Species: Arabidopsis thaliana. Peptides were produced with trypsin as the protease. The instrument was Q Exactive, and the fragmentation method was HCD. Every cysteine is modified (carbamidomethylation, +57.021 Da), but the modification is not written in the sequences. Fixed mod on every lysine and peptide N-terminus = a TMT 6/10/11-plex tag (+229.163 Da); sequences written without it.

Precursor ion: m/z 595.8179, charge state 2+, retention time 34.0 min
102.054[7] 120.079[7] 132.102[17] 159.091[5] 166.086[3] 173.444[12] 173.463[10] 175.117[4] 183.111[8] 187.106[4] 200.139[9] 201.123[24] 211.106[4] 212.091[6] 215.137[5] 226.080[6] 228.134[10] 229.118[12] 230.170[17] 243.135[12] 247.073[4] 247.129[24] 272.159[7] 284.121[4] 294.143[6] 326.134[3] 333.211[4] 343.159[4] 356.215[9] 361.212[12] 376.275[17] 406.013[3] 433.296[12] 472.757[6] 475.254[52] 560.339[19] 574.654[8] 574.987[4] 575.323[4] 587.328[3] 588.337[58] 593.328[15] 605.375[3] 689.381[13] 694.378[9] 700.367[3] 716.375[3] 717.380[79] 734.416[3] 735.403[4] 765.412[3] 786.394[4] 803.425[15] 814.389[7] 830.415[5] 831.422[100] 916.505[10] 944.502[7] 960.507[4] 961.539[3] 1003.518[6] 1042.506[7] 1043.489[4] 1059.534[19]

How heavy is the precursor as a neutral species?
Evaluating 2 × (m/z − 1.00728) gives 1189.621 Da.

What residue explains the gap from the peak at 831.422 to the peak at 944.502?
The difference is 113.080, which corresponds to leucine or isoleucine (L/I), residue mass 113.084.

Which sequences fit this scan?
MNLENLDI
Est. probability: 0.99

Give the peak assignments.
* 102.054 = immonium E
* 132.102 = y1
* 200.139 = internal NL-CO
* 215.137 = internal LE-CO
* 228.134 = internal NL
* 229.118 = y2-H2O
* 230.170 = whole tag
* 243.135 = internal LE
* 247.129 = y2
* 343.159 = internal NLD
* 361.212 = b1
* 475.254 = b2
* 560.339 = a3
* 588.337 = b3
* 689.381 = a4
* 716.375 = y6
* 717.380 = b4
* 803.425 = a5
* 814.389 = b5-NH3
* 831.422 = b5
* 944.502 = b6
* 1042.506 = b7-NH3
* 1059.534 = b7

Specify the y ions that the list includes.
y1, y2 and y6.

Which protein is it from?
DNA gyrase subunit B, chloroplastic (GYRBC, Q9SS38), residues 723 to 730 (other genes whose proteins hold it: 2).